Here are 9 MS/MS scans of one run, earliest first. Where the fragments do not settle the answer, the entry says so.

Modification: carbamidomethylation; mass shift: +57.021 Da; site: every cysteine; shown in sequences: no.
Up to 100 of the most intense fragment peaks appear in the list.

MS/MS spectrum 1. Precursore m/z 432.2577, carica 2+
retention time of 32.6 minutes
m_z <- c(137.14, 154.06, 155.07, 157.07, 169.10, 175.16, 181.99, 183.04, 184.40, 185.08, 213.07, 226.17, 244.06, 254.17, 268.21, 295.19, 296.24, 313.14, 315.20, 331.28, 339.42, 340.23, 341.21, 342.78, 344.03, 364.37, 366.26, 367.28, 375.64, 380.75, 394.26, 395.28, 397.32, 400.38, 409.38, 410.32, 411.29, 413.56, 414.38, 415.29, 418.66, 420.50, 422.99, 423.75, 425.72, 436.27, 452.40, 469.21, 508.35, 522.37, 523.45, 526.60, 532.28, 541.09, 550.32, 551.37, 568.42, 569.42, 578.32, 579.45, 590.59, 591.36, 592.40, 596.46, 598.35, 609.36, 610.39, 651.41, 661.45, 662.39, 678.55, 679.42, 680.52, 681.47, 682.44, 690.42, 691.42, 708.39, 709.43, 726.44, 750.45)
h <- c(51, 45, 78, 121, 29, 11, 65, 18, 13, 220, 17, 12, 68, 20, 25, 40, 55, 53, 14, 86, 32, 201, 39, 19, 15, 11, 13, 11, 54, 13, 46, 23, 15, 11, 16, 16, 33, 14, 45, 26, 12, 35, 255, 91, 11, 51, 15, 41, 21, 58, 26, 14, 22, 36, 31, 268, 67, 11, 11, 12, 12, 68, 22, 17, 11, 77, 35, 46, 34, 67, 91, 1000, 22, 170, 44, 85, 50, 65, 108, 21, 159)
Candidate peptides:
1. LAQDPALK[Label:13C(6)15N(2)]	confident
Modified residues: a heavy SILAC label on K8 | Chemical formula: C32[13C]6H66N8[15N]2O12 | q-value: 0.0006 | Measured neutral mass: 862.501 Da | Order not shown by the fragments: none
Peaks accounted for: 679.42 is y6, 551.37 is y5, 185.08 is b2, 340.23 is y6^2, 750.45 is y7, 157.07 is a2, 709.43 is b7, 331.28 is y6-H2O^2, 155.07 is y1, 662.39 is y6-NH3, 296.24 is b3-NH3, 313.14 is b3, 436.27 is y4, 137.14 is y1-H2O, 295.19 is b3-H2O, 661.45 is y6-H2O, 411.29 is b4-NH3, 339.42 is y3, 268.21 is y2, 680.52 is y6+i, 508.35 is b5-NH3

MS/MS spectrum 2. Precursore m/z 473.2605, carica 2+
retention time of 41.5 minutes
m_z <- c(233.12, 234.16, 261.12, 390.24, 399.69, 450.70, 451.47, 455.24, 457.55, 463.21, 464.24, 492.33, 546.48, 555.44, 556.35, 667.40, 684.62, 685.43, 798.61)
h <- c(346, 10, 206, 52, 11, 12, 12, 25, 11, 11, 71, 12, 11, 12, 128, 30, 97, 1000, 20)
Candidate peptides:
1. FIESSNIK[Label:13C(6)15N(2)]	probable
Modified residues: a heavy SILAC label on K8 | Chemical formula: C36[13C]6H68N8[15N]2O14 | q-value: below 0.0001 | Measured neutral mass: 944.506 Da | Order not shown by the fragments: S4-K8
Peaks accounted for: 685.43 is y6, 233.12 is a2, 261.12 is b2, 556.35 is y5, 464.24 is parent-H2O^2, 390.24 is b3, 667.40 is y6-H2O, 798.61 is y7

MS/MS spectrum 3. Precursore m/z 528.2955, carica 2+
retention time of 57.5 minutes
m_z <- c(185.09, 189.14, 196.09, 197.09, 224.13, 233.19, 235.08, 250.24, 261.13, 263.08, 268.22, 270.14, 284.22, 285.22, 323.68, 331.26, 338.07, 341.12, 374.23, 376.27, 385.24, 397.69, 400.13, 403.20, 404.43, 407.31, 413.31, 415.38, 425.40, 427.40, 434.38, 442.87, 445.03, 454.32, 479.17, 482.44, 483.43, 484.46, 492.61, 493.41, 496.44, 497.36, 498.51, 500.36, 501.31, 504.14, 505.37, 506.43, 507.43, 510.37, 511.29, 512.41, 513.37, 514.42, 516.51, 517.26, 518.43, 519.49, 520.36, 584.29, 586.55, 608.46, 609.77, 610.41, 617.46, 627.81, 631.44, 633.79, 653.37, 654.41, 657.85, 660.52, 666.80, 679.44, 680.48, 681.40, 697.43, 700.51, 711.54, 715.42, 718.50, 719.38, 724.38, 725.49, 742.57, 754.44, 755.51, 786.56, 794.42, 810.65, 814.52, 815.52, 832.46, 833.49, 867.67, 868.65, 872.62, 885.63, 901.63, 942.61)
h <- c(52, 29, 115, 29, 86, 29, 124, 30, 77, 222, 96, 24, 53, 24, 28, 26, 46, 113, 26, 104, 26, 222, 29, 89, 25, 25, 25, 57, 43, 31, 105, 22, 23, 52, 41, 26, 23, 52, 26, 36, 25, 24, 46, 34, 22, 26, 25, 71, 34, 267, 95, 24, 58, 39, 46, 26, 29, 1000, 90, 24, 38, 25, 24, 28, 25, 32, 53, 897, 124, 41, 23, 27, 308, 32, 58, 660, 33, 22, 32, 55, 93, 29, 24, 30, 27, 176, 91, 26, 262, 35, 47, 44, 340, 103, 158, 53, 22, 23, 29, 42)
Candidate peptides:
1. STLTQALADK[Label:13C(6)15N(2)]	confident
Modified residues: a heavy SILAC label on K10 | Chemical formula: C38[13C]6H78N10[15N]2O17 | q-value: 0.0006 | Measured neutral mass: 1054.576 Da | Order not shown by the fragments: S1-T2, D9-K10
Peaks accounted for: 519.49 is parent-H2O^2, 263.08 is y5^2, 754.44 is y7, 867.67 is y8, 653.37 is y6, 341.12 is y3, 434.38 is y8^2, 755.51 is y7+i, 403.20 is b4, 715.42 is b7, 868.65 is y8+i, 284.22 is b3-H2O, 454.32 is y4, 654.41 is y6+i, 697.43 is b7-H2O, 189.14 is b2, 385.24 is b4-H2O, 270.14 is y2, 584.29 is b6-H2O

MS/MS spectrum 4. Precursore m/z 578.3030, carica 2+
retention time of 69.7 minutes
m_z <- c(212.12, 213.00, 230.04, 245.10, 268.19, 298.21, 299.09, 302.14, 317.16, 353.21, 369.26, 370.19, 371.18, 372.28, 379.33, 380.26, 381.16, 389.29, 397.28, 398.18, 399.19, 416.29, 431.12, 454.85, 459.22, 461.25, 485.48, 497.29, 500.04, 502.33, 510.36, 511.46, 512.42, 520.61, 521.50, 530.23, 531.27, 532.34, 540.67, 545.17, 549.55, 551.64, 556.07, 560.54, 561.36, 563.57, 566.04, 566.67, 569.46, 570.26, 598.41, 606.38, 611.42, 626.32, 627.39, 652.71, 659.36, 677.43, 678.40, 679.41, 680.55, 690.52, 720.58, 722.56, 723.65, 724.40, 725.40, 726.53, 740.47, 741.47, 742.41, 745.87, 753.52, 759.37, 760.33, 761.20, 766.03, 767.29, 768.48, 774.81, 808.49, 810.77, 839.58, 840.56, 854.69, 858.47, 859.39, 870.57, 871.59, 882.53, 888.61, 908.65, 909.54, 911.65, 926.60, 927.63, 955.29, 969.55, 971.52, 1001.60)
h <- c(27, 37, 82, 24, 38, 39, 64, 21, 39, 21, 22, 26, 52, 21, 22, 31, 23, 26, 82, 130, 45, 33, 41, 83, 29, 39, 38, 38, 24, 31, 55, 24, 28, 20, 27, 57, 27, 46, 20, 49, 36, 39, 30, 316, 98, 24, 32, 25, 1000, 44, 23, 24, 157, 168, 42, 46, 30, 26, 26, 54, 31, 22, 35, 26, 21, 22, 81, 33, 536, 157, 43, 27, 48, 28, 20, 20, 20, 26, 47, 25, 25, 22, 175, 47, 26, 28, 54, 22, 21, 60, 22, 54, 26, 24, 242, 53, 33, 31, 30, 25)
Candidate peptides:
1. DNSVETIELK[Label:13C(6)15N(2)]	confident
Modified residues: a heavy SILAC label on K10 | Chemical formula: C42[13C]6H82N10[15N]2O20 | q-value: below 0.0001 | Measured neutral mass: 1154.591 Da | Order not shown by the fragments: D1-N2
Peaks accounted for: 569.46 is parent-H2O^2, 740.47 is y6, 926.60 is y8, 839.58 is y7, 611.42 is y5, 741.47 is y6+i, 398.18 is b4-H2O, 454.85 is y8-H2O^2, 230.04 is b2, 397.28 is y3, 299.09 is b3-H2O, 510.36 is y4, 927.63 is y8+i, 545.17 is b5, 840.56 is y7+i, 317.16 is b3, 268.19 is y2, 213.00 is b2-NH3, 416.29 is b4, 380.26 is y3-NH3, 759.37 is b7, 212.12 is b2-H2O, 1001.60 is b9, 511.46 is y4+i

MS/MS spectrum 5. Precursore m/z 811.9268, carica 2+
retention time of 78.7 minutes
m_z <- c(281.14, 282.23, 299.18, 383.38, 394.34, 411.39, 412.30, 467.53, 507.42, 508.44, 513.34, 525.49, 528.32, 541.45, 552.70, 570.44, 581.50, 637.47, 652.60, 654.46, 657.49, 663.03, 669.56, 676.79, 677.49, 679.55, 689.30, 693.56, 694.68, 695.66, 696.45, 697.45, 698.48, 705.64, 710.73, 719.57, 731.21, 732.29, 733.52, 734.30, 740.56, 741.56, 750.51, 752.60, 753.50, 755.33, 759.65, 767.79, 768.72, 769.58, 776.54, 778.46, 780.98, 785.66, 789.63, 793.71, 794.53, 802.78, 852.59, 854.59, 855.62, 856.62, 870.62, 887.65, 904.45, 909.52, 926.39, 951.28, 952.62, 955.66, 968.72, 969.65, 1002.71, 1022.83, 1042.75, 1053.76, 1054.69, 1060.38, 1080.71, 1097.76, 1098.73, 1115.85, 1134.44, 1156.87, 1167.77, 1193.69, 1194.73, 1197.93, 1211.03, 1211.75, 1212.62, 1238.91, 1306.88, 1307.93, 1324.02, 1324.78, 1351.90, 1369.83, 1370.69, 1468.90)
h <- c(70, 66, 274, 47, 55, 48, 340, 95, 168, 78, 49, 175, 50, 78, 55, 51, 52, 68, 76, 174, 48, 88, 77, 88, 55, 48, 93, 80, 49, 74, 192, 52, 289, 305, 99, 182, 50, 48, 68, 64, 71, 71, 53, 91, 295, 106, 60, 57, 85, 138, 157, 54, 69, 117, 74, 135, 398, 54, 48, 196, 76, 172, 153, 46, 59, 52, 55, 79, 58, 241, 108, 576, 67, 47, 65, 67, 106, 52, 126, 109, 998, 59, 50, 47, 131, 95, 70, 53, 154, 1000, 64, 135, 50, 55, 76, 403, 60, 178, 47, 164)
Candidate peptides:
1. NALIIEDTGDNNVVK[Label:13C(6)15N(2)]	confident
Modified residues: a heavy SILAC label on K15 | Chemical formula: C62[13C]6H115N17[15N]2O26 | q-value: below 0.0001 | Measured neutral mass: 1621.839 Da | Order not shown by the fragments: N12-V13
Peaks accounted for: 1211.75 is y11, 1098.73 is y10, 969.65 is y9, 1324.78 is y12, 412.30 is b4, 753.50 is y7, 299.18 is b3, 854.59 is y8, 696.45 is y6, 719.57 is y13^2, 1369.83 is b13, 525.49 is b5, 654.46 is b6, 507.42 is b5-H2O, 1468.90 is b14, 870.62 is b8, 769.58 is b7, 1080.71 is y10-H2O, 755.33 is y14^2, 710.73 is y13-H2O^2, 1193.69 is y11-H2O, 467.53 is y4, 752.60 is b7-NH3, 663.03 is y12^2, 855.62 is y8+i, 637.47 is b6-NH3, 1042.75 is b10, 1212.62 is y11+i, 952.62 is y9-NH3, 394.34 is b4-H2O, 909.52 is b9-H2O, 581.50 is y5, 697.45 is y6+i, 1306.88 is y12-H2O, 852.59 is b8-H2O, 679.55 is y6-NH3, 1370.69 is b13+i

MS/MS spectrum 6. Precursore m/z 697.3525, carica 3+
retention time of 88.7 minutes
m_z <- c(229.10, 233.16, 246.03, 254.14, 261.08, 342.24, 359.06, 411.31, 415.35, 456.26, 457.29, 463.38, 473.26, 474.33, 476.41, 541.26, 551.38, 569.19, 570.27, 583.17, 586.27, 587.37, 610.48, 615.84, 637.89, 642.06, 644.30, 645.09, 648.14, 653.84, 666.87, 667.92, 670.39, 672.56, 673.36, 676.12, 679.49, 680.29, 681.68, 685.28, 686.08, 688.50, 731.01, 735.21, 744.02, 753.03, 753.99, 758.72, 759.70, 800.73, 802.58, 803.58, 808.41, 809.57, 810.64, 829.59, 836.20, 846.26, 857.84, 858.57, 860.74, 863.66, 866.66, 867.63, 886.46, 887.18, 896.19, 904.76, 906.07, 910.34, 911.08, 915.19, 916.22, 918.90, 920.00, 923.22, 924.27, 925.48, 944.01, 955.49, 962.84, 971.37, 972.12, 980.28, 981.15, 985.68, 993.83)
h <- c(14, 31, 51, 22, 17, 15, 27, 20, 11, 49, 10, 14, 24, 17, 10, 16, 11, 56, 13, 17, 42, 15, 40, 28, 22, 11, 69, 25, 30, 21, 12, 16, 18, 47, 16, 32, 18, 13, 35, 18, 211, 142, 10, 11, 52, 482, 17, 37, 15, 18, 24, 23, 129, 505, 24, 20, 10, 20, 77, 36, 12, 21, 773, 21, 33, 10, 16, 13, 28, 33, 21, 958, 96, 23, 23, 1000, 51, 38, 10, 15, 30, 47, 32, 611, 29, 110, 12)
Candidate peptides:
1. MNLNIETTTQDK[Label:13C(6)15N(2)]FYEVK[Label:13C(6)15N(2)]	confident
Modified residues: a heavy SILAC label on K12 and a heavy SILAC label on K17 | Chemical formula: C79[13C]12H144N18[15N]4O31S | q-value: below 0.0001 | Measured neutral mass: 2089.036 Da | Order not shown by the fragments: T8-E15, V16-K17
Peaks accounted for: 923.22 is y15^2, 866.66 is y14^2, 980.28 is y16^2, 809.57 is y13^2, 753.03 is y12^2, 688.50 is y11^2, 246.03 is b2, 456.26 is b4-NH3, 586.27 is b5, 359.06 is b3, 473.26 is b4, 918.90 is b15^2, 637.89 is y10^2, 254.14 is y2, 587.37 is b5+i, 457.29 is b4-NH3+i

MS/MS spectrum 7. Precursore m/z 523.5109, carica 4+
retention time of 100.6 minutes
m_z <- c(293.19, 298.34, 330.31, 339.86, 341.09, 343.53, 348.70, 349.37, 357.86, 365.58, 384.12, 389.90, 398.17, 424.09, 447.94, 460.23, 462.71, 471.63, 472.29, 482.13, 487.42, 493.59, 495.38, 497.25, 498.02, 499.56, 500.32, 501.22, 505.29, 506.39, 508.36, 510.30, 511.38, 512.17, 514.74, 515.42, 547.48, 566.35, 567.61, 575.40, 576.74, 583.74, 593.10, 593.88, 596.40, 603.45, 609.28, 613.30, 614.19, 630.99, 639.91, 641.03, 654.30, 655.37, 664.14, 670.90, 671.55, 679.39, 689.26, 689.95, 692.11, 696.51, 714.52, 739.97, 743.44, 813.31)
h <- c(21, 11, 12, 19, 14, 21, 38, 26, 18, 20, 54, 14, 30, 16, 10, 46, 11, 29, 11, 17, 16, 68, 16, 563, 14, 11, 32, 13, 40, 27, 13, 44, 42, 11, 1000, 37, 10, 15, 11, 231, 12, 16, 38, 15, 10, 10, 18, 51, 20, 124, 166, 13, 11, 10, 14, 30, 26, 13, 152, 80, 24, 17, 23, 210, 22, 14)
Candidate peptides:
1. QHSFLTVEPYWTYHFK[Label:13C(6)15N(2)]	likely
Measured neutral mass: 2090.014 Da
Peaks accounted for: 575.40 is y8^2, 739.97 is y11^2, 639.91 is y9^2, 689.26 is y10^2, 630.99 is y9-H2O^2, 613.30 is b5, 500.32 is b4, 714.52 is b6, 614.19 is b5+i, 501.22 is b4+i

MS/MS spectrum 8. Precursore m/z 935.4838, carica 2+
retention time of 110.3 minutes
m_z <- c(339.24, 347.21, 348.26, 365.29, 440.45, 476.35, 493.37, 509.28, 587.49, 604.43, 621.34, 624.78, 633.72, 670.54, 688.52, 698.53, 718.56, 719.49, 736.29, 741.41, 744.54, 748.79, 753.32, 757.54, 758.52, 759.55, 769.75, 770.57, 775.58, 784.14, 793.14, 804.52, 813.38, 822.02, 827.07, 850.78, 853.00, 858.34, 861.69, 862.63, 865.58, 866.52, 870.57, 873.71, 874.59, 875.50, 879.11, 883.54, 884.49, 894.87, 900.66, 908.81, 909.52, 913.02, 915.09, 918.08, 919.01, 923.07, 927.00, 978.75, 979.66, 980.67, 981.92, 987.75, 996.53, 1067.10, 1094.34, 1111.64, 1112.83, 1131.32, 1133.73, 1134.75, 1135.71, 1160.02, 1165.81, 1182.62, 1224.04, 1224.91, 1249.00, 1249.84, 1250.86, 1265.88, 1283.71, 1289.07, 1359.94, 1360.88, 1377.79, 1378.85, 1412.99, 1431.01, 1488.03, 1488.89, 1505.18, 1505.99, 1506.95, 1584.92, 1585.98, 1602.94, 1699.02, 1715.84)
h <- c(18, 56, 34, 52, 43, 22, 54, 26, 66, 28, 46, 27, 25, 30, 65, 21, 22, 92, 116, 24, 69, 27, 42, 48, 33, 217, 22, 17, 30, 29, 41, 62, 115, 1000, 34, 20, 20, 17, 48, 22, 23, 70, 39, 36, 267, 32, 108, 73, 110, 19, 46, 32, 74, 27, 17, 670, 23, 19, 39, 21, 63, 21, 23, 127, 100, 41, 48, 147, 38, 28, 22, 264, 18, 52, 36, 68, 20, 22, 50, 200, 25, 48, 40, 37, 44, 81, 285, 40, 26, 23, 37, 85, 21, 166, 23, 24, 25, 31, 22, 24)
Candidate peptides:
1. LNHQQDFIDATFTALK[Label:13C(6)15N(2)]	confident
Modified residues: a heavy SILAC label on K16 | Chemical formula: C78[13C]6H128N20[15N]2O26 | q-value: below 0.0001 | Measured neutral mass: 1868.953 Da | Order not shown by the fragments: T13-A14, L15-K16
Peaks accounted for: 822.02 is y14^2, 1377.79 is y12, 874.59 is y8, 1134.75 is y10, 759.55 is y7, 1249.84 is y11, 1505.99 is y13, 1111.64 is b9, 987.75 is y9, 736.29 is b6, 879.11 is y15^2, 996.53 is b8, 719.49 is b6-NH3, 1488.89 is y13-NH3, 1360.88 is y12-NH3, 883.54 is b7, 866.52 is b7-NH3, 1182.62 is b10, 587.49 is y5, 688.52 is y6, 979.66 is b8-NH3, 347.21 is b3-H2O, 493.37 is b4, 365.29 is b3, 621.34 is b5, 440.45 is y4, 1378.85 is y12+i, 1283.71 is b11, 1112.83 is b9+i, 875.50 is y8+i, 1602.94 is b14, 670.54 is y6-H2O, 604.43 is b5-NH3, 1250.86 is y11+i, 1584.92 is b14-H2O, 865.58 is b7-H2O, 1506.95 is y13+i, 718.56 is b6-H2O, 476.35 is b4-NH3, 1699.02 is b15-NH3, 980.67 is b8-NH3+i, 1135.71 is y10+i

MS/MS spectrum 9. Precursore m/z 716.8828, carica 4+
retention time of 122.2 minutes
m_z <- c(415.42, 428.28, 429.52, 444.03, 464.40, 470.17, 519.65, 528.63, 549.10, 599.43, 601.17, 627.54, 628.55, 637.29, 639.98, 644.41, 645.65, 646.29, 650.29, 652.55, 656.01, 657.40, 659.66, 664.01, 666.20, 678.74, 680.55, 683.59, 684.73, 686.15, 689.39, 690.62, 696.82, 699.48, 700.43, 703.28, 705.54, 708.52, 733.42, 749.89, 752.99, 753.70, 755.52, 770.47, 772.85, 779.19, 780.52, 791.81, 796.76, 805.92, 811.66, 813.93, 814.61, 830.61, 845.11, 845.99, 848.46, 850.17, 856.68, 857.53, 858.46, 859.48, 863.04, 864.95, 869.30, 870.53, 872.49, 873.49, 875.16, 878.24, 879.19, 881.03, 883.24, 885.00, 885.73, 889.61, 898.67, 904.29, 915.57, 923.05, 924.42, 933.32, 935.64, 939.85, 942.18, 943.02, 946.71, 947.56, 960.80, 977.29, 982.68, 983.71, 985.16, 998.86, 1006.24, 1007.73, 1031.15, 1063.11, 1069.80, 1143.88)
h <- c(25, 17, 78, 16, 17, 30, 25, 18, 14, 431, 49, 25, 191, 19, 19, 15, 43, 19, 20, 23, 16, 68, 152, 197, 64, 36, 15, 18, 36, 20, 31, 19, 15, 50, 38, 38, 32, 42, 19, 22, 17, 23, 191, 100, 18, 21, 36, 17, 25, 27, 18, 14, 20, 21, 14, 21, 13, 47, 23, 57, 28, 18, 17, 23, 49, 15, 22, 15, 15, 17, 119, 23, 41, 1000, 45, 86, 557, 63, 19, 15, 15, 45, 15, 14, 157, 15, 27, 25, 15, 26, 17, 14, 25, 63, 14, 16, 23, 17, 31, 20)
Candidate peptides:
1. IVPYGPIEISPAAQGVHYGQSVFEGLK[Label:13C(6)15N(2)]	confident
Modified residues: a heavy SILAC label on K27 | Chemical formula: C127[13C]6H202N30[15N]2O38 | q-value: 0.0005 | Measured neutral mass: 2863.502 Da | Order not shown by the fragments: I1-V2, P3-I9, P11-K27
Peaks accounted for: 885.00 is y25^3, 898.67 is y17^2, 599.43 is y17^3, 628.55 is y18^3, 942.18 is y18^2, 879.19 is y25-H2O^3 or y25-NH3^3, 889.61 is y17-H2O^2

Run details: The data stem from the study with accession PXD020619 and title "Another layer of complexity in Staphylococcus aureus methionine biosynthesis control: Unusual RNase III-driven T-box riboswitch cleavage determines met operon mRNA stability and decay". Source species: Staphylococcus aureus subsp. aureus str. Newman. The peptides come from proteins digested with trypsin. The data were collected using CID fragmentation. Fragments were measured at unit resolution, so match them within 0.5 m/z.